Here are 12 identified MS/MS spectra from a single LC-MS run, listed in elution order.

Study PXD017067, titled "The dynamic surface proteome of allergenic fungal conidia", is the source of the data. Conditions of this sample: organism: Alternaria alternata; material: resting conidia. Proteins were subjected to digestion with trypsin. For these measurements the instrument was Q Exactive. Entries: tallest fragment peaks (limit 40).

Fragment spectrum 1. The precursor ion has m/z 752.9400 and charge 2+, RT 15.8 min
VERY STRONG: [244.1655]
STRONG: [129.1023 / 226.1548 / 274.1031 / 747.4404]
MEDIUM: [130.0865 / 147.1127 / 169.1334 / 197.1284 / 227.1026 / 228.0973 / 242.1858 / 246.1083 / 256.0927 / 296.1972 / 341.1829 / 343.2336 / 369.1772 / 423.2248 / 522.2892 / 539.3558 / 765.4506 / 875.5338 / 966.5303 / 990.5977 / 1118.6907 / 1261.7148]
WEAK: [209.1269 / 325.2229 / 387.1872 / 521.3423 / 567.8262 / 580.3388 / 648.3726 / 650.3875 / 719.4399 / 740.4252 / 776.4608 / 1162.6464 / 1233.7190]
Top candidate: DGTIKPKPEPVVPK
Confidence: 99%
Explained peaks: 244.1655 (y2); 129.1023 (y1-H2O); 274.1031 (b3); 226.1548 (y2-H2O); 747.4404 (y7-H2O); 256.0927 (b3-H2O); 990.5977 (y9); 147.1127 (y1); 1261.7148 (b12); 369.1772 (b4-H2O); 875.5338 (y8-H2O); 197.1284 (internal PV); 522.2892 (internal PEPVV); 169.1334 (internal PV-CO); 296.1972 (internal PVV); 343.2336 (y3); 539.3558 (y5); 765.4506 (y7); 423.2248 (internal PEPV); 242.1858 (internal IK); 130.0865 (y1-NH3); 227.1026 (internal PE); 966.5303 (b9); 246.1083 (a3); 1118.6907 (y10); 650.3875 (y6-H2O); 387.1872 (b4); 1233.7190 (a12); 648.3726 (internal PKPEPV); 1162.6464 (b11); 325.2229 (y3-H2O); 740.4252 (b7)

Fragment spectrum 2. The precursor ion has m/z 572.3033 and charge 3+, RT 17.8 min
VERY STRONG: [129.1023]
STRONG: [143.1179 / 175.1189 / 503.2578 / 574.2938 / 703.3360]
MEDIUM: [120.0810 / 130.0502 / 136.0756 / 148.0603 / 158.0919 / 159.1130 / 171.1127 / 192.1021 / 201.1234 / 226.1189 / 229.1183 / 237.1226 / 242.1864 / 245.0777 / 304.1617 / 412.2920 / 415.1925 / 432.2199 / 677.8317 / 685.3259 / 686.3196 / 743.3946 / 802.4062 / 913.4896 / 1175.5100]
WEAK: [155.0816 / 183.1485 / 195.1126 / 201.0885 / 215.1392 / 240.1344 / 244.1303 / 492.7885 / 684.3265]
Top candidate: GLKIKDEEVEAAQER
Confidence: 99%
Explained peaks: 703.3360 (y6); 574.2938 (y5); 143.1179 (a2); 175.1189 (y1); 503.2578 (y4); 802.4062 (y7); 685.3259 (y6-H2O); 432.2199 (y3); 412.2920 (b4); 304.1617 (y2); 201.1234 (internal EV-CO); 415.1925 (y3-NH3); 171.1127 (b2); 229.1183 (internal EV); 1175.5100 (y10); 242.1864 (internal LK); 158.0919 (y1-NH3); 245.0777 (internal DE); 201.0885 (internal EA); 244.1303 (internal KD)

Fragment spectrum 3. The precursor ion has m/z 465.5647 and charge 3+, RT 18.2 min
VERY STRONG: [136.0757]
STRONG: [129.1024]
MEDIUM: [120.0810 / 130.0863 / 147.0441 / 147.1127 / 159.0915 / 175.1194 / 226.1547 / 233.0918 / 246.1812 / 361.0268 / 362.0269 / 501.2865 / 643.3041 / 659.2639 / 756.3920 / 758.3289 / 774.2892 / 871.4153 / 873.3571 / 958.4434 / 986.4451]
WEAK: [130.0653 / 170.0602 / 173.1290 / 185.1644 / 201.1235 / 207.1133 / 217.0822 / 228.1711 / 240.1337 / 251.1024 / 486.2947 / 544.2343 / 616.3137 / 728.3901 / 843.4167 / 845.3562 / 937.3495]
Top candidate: YDDEREEVIVK
Confidence: 99%
Explained peaks: 136.0757 (imm(Y)); 129.1024 (y1-H2O); 147.1127 (y1); 130.0863 (y1-NH3); 246.1812 (y2); 501.2865 (y8 2+); 251.1024 (a2); 544.2343 (internal EREE); 616.3137 (y10 2+); 937.3495 (b7); 228.1711 (y2-H2O)

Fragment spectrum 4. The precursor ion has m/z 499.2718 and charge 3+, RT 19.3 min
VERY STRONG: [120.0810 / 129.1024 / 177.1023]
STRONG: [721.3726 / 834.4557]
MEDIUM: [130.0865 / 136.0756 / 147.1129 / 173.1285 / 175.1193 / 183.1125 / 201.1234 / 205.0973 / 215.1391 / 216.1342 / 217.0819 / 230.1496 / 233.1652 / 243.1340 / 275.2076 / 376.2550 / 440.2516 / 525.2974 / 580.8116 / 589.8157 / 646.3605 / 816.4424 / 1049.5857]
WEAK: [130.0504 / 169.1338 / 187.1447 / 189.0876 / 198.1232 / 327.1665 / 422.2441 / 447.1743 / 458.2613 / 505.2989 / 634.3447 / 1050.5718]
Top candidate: GFIESKLSEETKK
Confidence: 99%
Explained peaks: 129.1024 (y1-H2O); 120.0810 (imm(F)); 177.1023 (a2); 721.3726 (y6); 834.4557 (y7); 216.1342 (internal SK); 147.1129 (y1); 205.0973 (b2); 215.1391 (internal IE-CO); 130.0865 (y1-NH3); 243.1340 (internal IE); 580.8116 (y10-H2O 2+); 230.1496 (internal TK); 201.1234 (internal LS); 376.2550 (y3); 525.2974 (y9 2+); 275.2076 (y2); 1049.5857 (y9); 173.1285 (internal LS-CO); 217.0819 (internal ES); 183.1125 (internal LS-H2O); 589.8157 (y10 2+); 646.3605 (y11 2+); 816.4424 (y7-H2O); 505.2989 (y4); 458.2613 (internal IESK); 198.1232 (internal SK-H2O); 447.1743 (internal SEET); 634.3447 (y5); 189.0876 (internal ES-CO)

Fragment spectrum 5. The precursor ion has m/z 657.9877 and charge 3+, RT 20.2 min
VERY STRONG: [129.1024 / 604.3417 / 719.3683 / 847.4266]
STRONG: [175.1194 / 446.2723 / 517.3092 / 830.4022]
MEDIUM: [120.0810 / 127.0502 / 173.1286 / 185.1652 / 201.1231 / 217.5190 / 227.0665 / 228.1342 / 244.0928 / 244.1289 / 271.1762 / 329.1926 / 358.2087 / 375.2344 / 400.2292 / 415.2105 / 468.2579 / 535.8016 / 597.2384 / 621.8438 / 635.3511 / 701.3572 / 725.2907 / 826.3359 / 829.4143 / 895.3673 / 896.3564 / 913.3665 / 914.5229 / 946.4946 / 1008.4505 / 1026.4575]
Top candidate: GNSNSHQTSLVQDSAASLR
Confidence: 99%
Explained peaks: 604.3417 (y6); 719.3683 (y7); 847.4266 (y8); 446.2723 (y4); 175.1194 (y1); 830.4022 (y8-NH3); 517.3092 (y5); 375.2344 (y3); 1026.4575 (b10); 946.4946 (y9); 1008.4505 (b10-H2O); 895.3673 (b9-H2O); 415.2105 (y8-H2O 2+); 913.3665 (b9); 244.0928 (internal QD); 173.1286 (internal SL-CO); 725.2907 (b7); 829.4143 (y8-H2O); 201.1231 (internal SL); 597.2384 (b6); 228.1342 (internal VQ); 896.3564 (b9-NH3); 271.1762 (y2-NH3); 701.3572 (y7-H2O); 826.3359 (b8); 358.2087 (y3-NH3)

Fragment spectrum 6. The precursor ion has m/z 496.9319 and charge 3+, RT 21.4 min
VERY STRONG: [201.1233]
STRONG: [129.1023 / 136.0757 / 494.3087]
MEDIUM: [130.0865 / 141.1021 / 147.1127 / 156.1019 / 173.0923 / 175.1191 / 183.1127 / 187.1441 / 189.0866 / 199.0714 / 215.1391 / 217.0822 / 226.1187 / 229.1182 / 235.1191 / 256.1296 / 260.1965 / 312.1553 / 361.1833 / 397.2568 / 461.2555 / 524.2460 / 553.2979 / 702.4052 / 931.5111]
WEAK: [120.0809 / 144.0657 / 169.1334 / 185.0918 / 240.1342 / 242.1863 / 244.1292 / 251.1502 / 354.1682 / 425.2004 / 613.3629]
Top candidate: DIDTLTQAHPHLK
Confidence: 99%
Explained peaks: 201.1233 (a2); 129.1023 (y1-H2O); 494.3087 (y4); 229.1182 (b2); 931.5111 (y8); 147.1127 (y1); 702.4052 (y6); 397.2568 (y3); 260.1965 (y2); 130.0865 (y1-NH3); 242.1863 (y2-H2O)

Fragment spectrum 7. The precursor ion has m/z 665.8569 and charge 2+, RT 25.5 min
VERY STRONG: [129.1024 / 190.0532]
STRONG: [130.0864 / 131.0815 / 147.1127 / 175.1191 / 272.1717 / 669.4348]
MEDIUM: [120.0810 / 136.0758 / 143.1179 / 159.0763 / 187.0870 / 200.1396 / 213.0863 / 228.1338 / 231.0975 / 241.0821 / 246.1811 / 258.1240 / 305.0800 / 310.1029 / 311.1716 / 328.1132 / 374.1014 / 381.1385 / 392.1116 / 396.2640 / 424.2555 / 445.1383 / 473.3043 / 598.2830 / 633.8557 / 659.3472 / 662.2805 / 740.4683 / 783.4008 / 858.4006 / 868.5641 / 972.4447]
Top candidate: (ac)-M(ox)DSAKAPVNLVK
Confidence: 99%
Explained peaks: 129.1024 (y1-H2O); 190.0532 (b1); 147.1127 (y1); 669.4348 (y6); 130.0864 (y1-NH3); 740.4683 (y7); 662.2805 (b6); 246.1811 (y2); 424.2555 (internal PVNL); 311.1716 (internal PVN); 598.2830 (b6-CH4SO); 374.1014 (b3-H2O); 972.4447 (b9); 305.0800 (b2); 445.1383 (b4-H2O); 858.4006 (b8); 868.5641 (y8); 328.1132 (b3-CH4SO); 241.0821 (b2-CH4SO); 392.1116 (b3); 473.3043 (y4); 633.8557 (prec-CH4SO 2+)

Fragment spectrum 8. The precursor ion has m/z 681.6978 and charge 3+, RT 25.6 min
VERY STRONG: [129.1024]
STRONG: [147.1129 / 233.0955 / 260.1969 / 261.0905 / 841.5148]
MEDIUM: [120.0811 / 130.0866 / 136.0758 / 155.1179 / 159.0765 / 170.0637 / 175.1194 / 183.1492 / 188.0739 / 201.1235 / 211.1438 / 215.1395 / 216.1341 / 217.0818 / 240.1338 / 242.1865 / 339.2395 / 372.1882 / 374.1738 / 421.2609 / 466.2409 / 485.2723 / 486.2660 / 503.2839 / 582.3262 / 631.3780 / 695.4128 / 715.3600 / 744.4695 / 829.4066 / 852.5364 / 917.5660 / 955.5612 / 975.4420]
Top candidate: MEISKEEQLNPIKQDIK
Confidence: 99%
Explained peaks: 129.1024 (y1-H2O); 261.0905 (b2); 260.1969 (y2); 233.0955 (a2); 147.1129 (y1); 841.5148 (y7); 631.3780 (y5); 130.0866 (y1-NH3); 183.1492 (internal PI-CO); 582.3262 (internal PIKQD); 216.1341 (internal SK); 372.1882 (internal KQD); 485.2723 (y4-H2O); 503.2839 (y4); 695.4128 (internal PIKQDI); 339.2395 (internal PIK); 242.1865 (y2-H2O); 211.1438 (internal PI); 955.5612 (y8); 201.1235 (internal IS); 975.4420 (b8); 421.2609 (y7 2+); 374.1738 (b3)

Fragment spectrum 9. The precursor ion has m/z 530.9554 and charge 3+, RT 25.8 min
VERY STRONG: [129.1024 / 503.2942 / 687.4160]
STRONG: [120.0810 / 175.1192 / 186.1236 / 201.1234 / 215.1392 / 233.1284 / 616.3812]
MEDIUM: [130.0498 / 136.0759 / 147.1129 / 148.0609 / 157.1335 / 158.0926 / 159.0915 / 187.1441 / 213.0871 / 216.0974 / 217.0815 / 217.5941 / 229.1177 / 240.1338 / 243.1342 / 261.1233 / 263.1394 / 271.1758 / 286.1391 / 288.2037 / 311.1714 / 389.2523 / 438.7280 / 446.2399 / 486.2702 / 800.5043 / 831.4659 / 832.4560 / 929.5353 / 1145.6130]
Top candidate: PYGKTDELAINTIR
Confidence: 99%
Explained peaks: 503.2942 (y4); 687.4160 (y6); 616.3812 (y5); 233.1284 (a2); 175.1192 (y1); 215.1392 (internal TI); 186.1236 (y3-H2O 2+); 136.0759 (imm(Y)); 486.2702 (y4-NH3); 800.5043 (y7); 389.2523 (y3); 261.1233 (b2); 288.2037 (y2); 187.1441 (internal TI-CO); 446.2399 (b4); 243.1342 (internal EL); 1145.6130 (y10); 271.1758 (y2-NH3); 217.0815 (internal TD); 929.5353 (y8); 216.0974 (internal NT); 158.0926 (y1-NH3)

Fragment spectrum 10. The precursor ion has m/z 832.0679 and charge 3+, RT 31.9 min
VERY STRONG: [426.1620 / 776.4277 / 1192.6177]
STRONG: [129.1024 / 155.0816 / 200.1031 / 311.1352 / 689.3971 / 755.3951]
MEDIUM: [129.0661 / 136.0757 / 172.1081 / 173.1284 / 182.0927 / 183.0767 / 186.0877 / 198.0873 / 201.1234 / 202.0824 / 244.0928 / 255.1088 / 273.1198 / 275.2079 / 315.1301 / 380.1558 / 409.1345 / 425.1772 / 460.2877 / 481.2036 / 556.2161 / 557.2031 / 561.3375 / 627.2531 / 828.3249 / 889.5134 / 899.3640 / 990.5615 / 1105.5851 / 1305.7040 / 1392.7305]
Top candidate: QAQDMASNAGQSISDTLSGATGQKK
Confidence: 99%
Explained peaks: 426.1620 (b4-NH3); 776.4277 (y8); 1192.6177 (y12); 129.1024 (y1-H2O); 311.1352 (b3-NH3); 689.3971 (y7); 200.1031 (b2); 561.3375 (y5); 990.5615 (y10); 244.0928 (internal QD); 1105.5851 (y11); 172.1081 (a2); 889.5134 (y9); 425.1772 (b4-H2O); 1392.7305 (y14); 460.2877 (y4); 183.0767 (b2-NH3); 186.0877 (internal NA); 273.1198 (internal ASN); 201.1234 (internal SI); 173.1284 (internal SI-CO); 1305.7040 (y13); 255.1088 (internal ASN-H2O); 182.0927 (b2-H2O); 627.2531 (b6-H2O); 557.2031 (b5-NH3); 275.2079 (y2); 129.0661 (internal AG); 556.2161 (b5-H2O); 202.0824 (internal SN); 828.3249 (b8-H2O); 899.3640 (b9-H2O); 315.1301 (internal AQD)

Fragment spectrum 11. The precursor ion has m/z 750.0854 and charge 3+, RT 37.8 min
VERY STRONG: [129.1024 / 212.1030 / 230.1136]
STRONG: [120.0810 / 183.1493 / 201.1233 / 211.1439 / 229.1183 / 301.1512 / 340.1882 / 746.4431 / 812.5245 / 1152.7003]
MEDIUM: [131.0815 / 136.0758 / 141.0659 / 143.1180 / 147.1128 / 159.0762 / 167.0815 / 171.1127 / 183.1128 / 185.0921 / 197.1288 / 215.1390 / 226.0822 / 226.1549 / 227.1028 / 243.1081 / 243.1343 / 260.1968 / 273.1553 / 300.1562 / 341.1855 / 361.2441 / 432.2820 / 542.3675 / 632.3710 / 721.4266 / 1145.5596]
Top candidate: ASAAVEVEPIEPKDPALVATIK
Confidence: 90%
Explained peaks: 212.1030 (b3-H2O); 129.1024 (y1-H2O); 230.1136 (b3); 229.1183 (internal VE); 301.1512 (b4); 340.1882 (internal EPI); 183.1493 (internal PI-CO); 812.5245 (y8); 1152.7003 (y11); 201.1233 (internal VE-CO); 746.4431 (y14 2+); 211.1439 (internal PI); 159.0762 (b2); 147.1128 (y1); 243.1343 (internal IE); 273.1553 (a4); 171.1127 (internal AV); 143.1180 (internal AV-CO); 141.0659 (b2-H2O); 226.1549 (internal PK); 197.1288 (internal TI-H2O); 632.3710 (y12-H2O 2+); 432.2820 (y4); 215.1390 (internal TI); 227.1028 (internal EP); 260.1968 (y2); 300.1562 (internal AVE); 361.2441 (y3); 131.0815 (a2)

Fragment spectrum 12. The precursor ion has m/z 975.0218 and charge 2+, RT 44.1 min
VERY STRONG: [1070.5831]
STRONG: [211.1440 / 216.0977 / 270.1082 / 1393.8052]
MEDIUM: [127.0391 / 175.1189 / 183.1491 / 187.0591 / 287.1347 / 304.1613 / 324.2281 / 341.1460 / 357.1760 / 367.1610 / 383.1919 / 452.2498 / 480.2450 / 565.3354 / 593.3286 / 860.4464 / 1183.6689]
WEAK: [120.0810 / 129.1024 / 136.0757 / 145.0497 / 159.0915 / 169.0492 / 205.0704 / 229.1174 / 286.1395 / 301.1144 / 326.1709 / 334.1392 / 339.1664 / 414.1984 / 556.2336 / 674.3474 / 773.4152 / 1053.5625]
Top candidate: TNAPGDPIIPISVQLEER
Confidence: 99%
Explained peaks: 1070.5831 (y9); 270.1082 (b3-NH3); 216.0977 (b2); 1393.8052 (y12); 211.1440 (internal PI); 341.1460 (internal APGD); 480.2450 (internal PGDPI); 287.1347 (b3); 183.1491 (internal PI-CO); 1183.6689 (y10); 324.2281 (internal PII); 367.1610 (b4-NH3); 593.3286 (internal PGDPII); 304.1613 (y2); 860.4464 (y7); 175.1189 (y1); 383.1919 (internal GDPI); 326.1709 (internal DPI); 674.3474 (y5); 773.4152 (y6); 1053.5625 (y9-NH3); 556.2336 (b6)